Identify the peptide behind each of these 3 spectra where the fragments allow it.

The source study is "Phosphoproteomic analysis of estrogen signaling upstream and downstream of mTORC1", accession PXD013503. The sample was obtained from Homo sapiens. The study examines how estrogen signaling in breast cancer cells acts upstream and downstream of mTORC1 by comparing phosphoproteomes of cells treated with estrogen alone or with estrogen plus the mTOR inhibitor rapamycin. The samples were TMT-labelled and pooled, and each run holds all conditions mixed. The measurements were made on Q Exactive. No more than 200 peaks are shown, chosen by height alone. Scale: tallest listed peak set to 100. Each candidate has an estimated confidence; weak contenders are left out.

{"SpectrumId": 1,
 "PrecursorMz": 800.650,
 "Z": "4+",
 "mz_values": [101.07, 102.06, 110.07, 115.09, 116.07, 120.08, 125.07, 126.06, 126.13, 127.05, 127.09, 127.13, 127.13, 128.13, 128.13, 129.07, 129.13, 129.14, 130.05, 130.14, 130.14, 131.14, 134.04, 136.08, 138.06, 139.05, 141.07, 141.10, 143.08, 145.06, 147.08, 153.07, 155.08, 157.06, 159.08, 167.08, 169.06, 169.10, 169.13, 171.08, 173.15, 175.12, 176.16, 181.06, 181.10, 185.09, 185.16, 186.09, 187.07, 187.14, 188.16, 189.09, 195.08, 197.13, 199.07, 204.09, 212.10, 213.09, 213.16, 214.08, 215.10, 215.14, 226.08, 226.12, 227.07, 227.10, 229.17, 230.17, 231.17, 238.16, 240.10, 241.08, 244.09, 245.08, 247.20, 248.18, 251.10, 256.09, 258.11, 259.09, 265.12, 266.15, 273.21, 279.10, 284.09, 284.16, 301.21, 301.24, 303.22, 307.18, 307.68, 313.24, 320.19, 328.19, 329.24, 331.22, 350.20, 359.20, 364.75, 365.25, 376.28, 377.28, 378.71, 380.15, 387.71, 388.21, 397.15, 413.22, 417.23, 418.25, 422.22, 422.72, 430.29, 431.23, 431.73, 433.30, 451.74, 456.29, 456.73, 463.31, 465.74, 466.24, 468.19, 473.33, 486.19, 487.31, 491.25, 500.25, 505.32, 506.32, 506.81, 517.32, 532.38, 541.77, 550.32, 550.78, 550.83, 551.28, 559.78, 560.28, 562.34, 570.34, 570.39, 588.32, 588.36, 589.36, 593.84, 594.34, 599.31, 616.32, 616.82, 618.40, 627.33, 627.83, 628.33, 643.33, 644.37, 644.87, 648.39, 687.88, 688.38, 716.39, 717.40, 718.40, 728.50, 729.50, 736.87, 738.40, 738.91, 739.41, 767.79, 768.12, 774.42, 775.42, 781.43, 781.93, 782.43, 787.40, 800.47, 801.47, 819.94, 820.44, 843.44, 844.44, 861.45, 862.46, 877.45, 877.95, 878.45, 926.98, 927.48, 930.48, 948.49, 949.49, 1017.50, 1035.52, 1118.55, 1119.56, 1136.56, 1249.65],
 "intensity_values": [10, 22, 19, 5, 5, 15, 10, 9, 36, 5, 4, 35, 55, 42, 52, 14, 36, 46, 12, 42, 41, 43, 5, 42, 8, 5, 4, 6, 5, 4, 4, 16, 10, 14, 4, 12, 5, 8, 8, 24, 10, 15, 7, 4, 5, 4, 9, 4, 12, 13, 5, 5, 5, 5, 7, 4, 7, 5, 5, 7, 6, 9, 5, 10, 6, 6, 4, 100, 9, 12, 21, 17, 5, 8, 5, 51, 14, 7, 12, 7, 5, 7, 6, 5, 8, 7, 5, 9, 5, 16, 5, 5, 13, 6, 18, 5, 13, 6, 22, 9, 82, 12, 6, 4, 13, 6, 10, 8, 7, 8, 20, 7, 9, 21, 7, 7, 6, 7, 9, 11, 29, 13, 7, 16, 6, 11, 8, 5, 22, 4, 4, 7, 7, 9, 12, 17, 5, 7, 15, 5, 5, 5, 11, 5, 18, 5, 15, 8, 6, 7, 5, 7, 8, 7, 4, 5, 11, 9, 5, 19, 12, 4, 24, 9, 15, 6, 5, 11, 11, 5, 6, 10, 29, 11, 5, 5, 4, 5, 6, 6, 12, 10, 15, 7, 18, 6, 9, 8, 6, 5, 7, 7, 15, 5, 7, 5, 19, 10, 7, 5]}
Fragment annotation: 376.28 [y1], 532.38 [y2], 728.50 [y4], 364.75 [y4++], 599.31 [y9++], 736.87 [y12++], 787.40 [y13++], 329.24 [b1], 430.29 [b2], 487.31 [b3], 588.36 [b4], 717.40 [b5], 774.42 [b6], 861.45 [b7], 948.49 [b8], 1035.52 [b9], 1136.56 [b10], 1249.65 [b11], 456.29 [y7-H3PO4++], 506.81 [y8-H3PO4++], 550.32 [y9-H3PO4++], 593.84 [y10-H3PO4++], 644.37 [y11-H3PO4++], 687.88 [y12-H3PO4++], 738.40 [y13-H3PO4++], 819.94 [y14-H3PO4++], 877.45 [y15-H3PO4++], 926.98 [y16-H3PO4++], 570.34 [b4-H2O], 843.44 [b7-H2O], 930.48 [b8-H2O], 1017.50 [b9-H2O], 1118.55 [b10-H2O], 301.24 [a1], 328.19 [internal LVD], 380.15 [internal DYT], 491.25 [internal LVDY], 102.06 [Imm-E], 136.08 [Imm-Y], 230.17 [cleaved tag], 126.13 [reporter], 127.13 [reporter], 127.13 [reporter], 128.13 [reporter], 128.13 [reporter], 129.13 [reporter], 129.14 [reporter], 130.14 [reporter], 130.14 [reporter], 131.14 [reporter], 231.17 [cleaved tag iso1], 365.25 [y4++ iso1], 377.28 [y1 iso1], 550.83 [y9-H3PO4++ iso1], 589.36 [b4 iso1], 594.34 [y10-H3PO4++ iso1], 644.87 [y11-H3PO4++ iso1], 688.38 [y12-H3PO4++ iso1], 718.40 [b5 iso1], 729.50 [y4 iso1], 738.91 [y13-H3PO4++ iso1], 739.41 [y13-H3PO4++ iso2], 775.42 [b6 iso1], 820.44 [y14-H3PO4++ iso1], 844.44 [b7-H2O iso1], 862.46 [b7 iso1], 877.95 [y15-H3PO4++ iso1], 878.45 [y15-H3PO4++ iso2], 927.48 [y16-H3PO4++ iso1], 949.49 [b8 iso1], 1119.56 [b10-H2O iso1]
Ranked matches:
1) (+229.16)-VTGTEGSSSTLVDYTSTSSTGGS(+79.97)PVRK(+229.16): 0.80
2) (+229.16)-VTGTEGSSSTLVDYTSTSS(+79.97)TGGSPVRK(+229.16): 0.10
Taxon: Homo sapiens

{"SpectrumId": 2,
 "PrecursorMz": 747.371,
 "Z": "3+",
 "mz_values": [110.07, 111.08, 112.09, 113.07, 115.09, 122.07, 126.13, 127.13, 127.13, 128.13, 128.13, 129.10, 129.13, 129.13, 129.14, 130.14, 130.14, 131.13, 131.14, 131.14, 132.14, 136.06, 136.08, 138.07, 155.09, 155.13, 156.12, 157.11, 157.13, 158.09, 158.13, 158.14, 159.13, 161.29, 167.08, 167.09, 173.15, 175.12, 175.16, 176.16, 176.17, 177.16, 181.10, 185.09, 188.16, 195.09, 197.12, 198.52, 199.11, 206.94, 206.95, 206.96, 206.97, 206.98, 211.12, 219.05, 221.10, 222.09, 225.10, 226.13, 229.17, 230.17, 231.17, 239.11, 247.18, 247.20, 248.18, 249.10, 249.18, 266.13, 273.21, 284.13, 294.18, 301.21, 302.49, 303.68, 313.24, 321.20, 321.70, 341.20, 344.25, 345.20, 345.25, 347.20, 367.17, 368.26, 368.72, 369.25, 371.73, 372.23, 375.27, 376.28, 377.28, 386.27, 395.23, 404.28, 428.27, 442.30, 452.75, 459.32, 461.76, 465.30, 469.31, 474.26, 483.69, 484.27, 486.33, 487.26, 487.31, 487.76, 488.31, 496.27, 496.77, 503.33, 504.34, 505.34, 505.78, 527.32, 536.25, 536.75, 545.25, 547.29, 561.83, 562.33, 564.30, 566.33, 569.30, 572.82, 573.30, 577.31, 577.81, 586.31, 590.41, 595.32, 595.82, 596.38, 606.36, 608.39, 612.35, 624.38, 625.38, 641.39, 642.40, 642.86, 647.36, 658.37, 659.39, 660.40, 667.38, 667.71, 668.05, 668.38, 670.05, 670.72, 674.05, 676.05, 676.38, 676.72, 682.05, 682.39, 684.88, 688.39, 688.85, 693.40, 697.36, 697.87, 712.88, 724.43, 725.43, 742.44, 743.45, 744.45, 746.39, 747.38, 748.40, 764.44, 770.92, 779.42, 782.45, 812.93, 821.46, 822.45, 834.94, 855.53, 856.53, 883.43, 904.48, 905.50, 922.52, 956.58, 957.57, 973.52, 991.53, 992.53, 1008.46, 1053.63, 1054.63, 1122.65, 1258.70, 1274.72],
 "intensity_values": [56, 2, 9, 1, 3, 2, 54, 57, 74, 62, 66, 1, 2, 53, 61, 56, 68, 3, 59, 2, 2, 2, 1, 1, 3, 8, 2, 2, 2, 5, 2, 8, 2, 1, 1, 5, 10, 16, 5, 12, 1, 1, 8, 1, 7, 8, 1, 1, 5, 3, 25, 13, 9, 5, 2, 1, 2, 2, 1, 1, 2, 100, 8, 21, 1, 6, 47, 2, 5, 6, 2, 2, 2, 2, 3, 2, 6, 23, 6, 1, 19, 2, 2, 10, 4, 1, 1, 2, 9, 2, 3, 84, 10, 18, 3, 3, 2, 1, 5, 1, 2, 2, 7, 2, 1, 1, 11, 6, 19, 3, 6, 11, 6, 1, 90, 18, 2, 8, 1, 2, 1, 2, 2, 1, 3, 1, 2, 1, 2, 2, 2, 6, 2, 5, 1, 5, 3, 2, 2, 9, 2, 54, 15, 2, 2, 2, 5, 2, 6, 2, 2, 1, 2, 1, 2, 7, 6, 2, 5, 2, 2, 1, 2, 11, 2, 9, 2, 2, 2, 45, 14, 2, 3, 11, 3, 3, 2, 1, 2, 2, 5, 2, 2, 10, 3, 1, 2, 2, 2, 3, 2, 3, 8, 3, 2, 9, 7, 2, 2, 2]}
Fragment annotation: 376.28 [y1], 504.34 [y2], 641.39 [y3], 321.20 [y3++], 742.44 [y4], 371.73 [y4++], 855.53 [y5], 428.27 [y5++], 956.58 [y6], 1053.63 [y7], 527.32 [y7++], 386.27 [b1], 624.38 [b3], 486.33 [y2-H2O], 724.43 [y4-H2O], 1122.65 [y8-H3PO4], 561.83 [y8-H3PO4++], 612.35 [y9-H3PO4++], 469.31 [b2-H2O], 693.40 [b4-H3PO4], 347.20 [b4-H3PO4++], 764.44 [b5-H3PO4], 821.46 [b6-H3PO4], 461.76 [b7-H3PO4++], 545.25 [b8-H3PO4++], 459.32 [a2], 596.38 [a3], 747.38 [prec+++], 181.10 [internal PT-H2O], 199.11 [internal PT], 211.12 [internal TH-CO], 221.10 [internal TH-H2O], 239.11 [internal TH], 266.13 [internal HQ], 367.17 [internal THQ], 110.07 [Imm-H], 112.09 [Imm-R-NH3], 230.17 [cleaved tag], 126.13 [reporter], 127.13 [reporter], 127.13 [reporter], 128.13 [reporter], 128.13 [reporter], 129.13 [reporter], 129.13 [reporter], 129.14 [reporter], 130.14 [reporter], 130.14 [reporter], 131.13 [reporter], 131.14 [reporter], 131.14 [reporter], 111.08 [Imm-H iso1], 132.14 [reporter iso1], 231.17 [cleaved tag iso1], 321.70 [y3++ iso1], 372.23 [y4++ iso1], 377.28 [y1 iso1], 505.34 [y2 iso1], 562.33 [y8-H3PO4++ iso1], 625.38 [b3 iso1], 642.40 [y3 iso1], 725.43 [y4-H2O iso1], 743.45 [y4 iso1], 744.45 [y4 iso2], 822.45 [b6-H3PO4 iso1], 856.53 [y5 iso1], 957.57 [y6 iso1], 1054.63 [y7 iso1]
Ranked matches:
1) (+229.16)-RTHS(+79.97)AGTS(+79.97)PTITHQK(+229.16): 0.50
2) (+229.16)-RT(+79.97)HSAGTS(+79.97)PTITHQK(+229.16): 0.25
3) (+229.16)-RTHS(+79.97)AGT(+79.97)SPTITHQK(+229.16): 0.15
4) (+229.16)-RT(+79.97)HSAGT(+79.97)SPTITHQK(+229.16): 0.05
Taxon: Homo sapiens

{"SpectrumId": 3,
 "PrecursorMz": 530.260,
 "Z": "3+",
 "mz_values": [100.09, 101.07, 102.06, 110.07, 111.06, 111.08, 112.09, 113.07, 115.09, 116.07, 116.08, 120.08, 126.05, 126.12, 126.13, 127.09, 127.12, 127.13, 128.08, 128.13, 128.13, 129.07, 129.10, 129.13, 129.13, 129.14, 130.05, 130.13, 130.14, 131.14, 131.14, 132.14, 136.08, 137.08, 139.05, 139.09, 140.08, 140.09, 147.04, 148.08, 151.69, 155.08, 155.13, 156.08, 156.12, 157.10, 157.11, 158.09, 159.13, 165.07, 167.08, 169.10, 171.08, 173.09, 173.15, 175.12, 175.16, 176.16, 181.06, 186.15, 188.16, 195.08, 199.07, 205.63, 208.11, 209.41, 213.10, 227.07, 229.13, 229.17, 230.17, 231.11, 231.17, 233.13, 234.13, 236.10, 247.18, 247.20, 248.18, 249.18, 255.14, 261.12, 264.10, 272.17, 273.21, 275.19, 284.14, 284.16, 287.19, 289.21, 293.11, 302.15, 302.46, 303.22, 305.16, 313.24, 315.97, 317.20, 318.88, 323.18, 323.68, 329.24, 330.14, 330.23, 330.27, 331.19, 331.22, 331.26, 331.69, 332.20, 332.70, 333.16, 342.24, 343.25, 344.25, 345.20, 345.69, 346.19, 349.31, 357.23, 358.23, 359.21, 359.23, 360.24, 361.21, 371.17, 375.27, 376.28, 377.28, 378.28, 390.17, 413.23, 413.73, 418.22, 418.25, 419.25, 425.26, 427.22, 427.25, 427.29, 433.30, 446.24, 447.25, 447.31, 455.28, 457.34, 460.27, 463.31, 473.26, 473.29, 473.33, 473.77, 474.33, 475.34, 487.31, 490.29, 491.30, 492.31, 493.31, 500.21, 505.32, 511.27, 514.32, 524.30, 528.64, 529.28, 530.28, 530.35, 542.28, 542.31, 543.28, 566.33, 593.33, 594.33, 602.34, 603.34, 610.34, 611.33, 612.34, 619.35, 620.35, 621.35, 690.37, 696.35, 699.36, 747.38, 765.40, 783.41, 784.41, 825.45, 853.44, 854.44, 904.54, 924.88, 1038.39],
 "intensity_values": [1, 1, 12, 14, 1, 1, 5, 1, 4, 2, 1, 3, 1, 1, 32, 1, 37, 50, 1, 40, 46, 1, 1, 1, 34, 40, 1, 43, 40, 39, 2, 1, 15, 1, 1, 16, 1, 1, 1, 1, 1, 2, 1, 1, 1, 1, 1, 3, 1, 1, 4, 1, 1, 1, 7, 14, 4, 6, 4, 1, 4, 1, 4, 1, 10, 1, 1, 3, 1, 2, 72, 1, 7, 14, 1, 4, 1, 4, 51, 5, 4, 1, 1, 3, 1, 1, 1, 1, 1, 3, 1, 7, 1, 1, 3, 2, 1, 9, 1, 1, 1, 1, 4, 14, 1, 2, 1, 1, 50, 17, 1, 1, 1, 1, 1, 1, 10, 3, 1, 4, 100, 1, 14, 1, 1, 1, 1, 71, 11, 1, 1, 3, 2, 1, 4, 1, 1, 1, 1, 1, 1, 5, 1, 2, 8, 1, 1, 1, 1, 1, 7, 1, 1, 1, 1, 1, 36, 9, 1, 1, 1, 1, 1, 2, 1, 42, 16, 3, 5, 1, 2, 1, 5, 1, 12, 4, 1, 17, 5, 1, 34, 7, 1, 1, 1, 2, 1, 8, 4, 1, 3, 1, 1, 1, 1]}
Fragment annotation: 376.28 [y1], 491.30 [y2], 620.35 [y3], 783.41 [y4], 358.23 [b1], 455.28 [b2], 542.31 [b3], 473.29 [y2-H2O], 602.34 [y3-H2O], 765.40 [y4-H2O], 524.30 [b3-H2O], 611.33 [b4-H3PO4], 330.23 [a1], 427.29 [a2], 514.32 [a3], 233.13 [internal PY-CO], 261.12 [internal PY], 293.11 [internal YE], 390.17 [internal PYE], 101.07 [Imm-Q], 102.06 [Imm-E], 136.08 [Imm-Y], 230.17 [cleaved tag], 126.12 [reporter], 126.13 [reporter], 127.12 [reporter], 127.13 [reporter], 128.13 [reporter], 128.13 [reporter], 129.13 [reporter], 129.13 [reporter], 129.14 [reporter], 130.13 [reporter], 130.14 [reporter], 131.14 [reporter], 131.14 [reporter], 132.14 [reporter iso1], 137.08 [Imm-Y iso1], 231.17 [cleaved tag iso1], 234.13 [internal PY-CO iso1], 359.23 [b1 iso1], 360.24 [b1 iso2], 377.28 [y1 iso1], 378.28 [y1 iso2], 492.31 [y2 iso1], 493.31 [y2 iso2], 603.34 [y3-H2O iso1], 612.34 [b4-H3PO4 iso1], 621.35 [y3 iso1], 784.41 [y4 iso1]
Ranked matches:
1) (+229.16)-QPSS(+79.97)PYEDK(+229.16): 0.95
Theoretical neutral mass: 1587.7587 Da
Cleavages seen: 7 of 8
Taxon: Homo sapiens